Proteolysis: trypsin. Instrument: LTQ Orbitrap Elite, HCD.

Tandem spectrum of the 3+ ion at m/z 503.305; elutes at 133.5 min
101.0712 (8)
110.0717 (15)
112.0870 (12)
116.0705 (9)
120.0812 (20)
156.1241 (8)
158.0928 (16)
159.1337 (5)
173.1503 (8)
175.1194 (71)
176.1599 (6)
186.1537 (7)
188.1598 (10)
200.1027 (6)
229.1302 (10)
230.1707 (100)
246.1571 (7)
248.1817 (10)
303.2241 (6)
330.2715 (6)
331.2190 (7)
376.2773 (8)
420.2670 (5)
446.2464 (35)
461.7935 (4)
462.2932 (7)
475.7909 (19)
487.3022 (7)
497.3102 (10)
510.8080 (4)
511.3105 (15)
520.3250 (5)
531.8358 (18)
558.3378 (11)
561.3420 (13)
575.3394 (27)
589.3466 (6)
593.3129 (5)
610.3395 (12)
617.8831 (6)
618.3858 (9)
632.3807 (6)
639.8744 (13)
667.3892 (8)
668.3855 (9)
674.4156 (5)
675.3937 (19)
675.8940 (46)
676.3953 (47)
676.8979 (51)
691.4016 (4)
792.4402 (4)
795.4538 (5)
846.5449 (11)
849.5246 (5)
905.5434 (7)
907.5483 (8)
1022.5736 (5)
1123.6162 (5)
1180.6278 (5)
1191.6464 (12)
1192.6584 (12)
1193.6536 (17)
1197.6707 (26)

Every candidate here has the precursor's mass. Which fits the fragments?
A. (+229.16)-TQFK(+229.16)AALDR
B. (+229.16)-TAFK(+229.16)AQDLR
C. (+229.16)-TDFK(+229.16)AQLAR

(+229.16)-TDFK(+229.16)AQLAR, candidate C. b and y ion matches: 4 for A, 4 for B and 12 for C.

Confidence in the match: very strong
Fragment annotation: 175.1194 [y1], 246.1571 [y2], 487.3022 [y4], 558.3378 [y5], 531.8358 [y7^2], 589.3466 [y8^2], 331.2190 [b1], 446.2464 [b2], 593.3129 [b3], 475.7909 [b4^2], 511.3105 [b5^2], 575.3394 [b6^2], 158.0928 [y1-NH3], 229.1302 [y2-NH3], 303.2241 [a1], 691.4016 [DFK(+229.16)A internal], 101.0712 [imm. Q], 112.0870 [imm. R-NH3], 120.0812 [imm. F], 230.1707 [intact tag]